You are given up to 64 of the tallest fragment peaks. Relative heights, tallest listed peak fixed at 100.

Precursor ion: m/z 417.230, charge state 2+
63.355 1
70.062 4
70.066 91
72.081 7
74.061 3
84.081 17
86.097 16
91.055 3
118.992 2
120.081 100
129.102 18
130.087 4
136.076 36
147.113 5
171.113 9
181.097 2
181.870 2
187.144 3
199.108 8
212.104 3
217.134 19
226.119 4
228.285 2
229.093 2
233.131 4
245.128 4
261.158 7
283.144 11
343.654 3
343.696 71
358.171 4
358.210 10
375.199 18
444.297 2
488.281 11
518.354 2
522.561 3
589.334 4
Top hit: FPTINNK
P(correct): 0.50
Close rivals: FPTLNNK (0.50)
The I/L forms fit the peaks equally well.
Observed mass: 832.445 Da
Ions assigned, taking the likeliest candidate: {"y1": 147.11, "y2": 261.16, "y3": 375.20, "y4": 488.28, "y5": 589.33, "y6^2+": 343.70, "b2": 245.13, "y1-H2O": 129.10, "y1-NH3": 130.09, "y3-NH3": 358.17, "a2": 217.13, "int(PT-CO)": 171.11, "int(PT-H2O)": 181.10, "int(PT)": 199.11, "int(NN)": 229.09, "immonium P": 70.07, "immonium T": 74.06, "immonium K-NH3": 84.08, "immonium L/I": 86.10, "immonium F": 120.08}

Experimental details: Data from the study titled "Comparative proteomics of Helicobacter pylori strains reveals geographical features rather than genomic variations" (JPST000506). Recorded for this sample: organism: Helicobacter pylori. Cleavage enzyme: trypsin.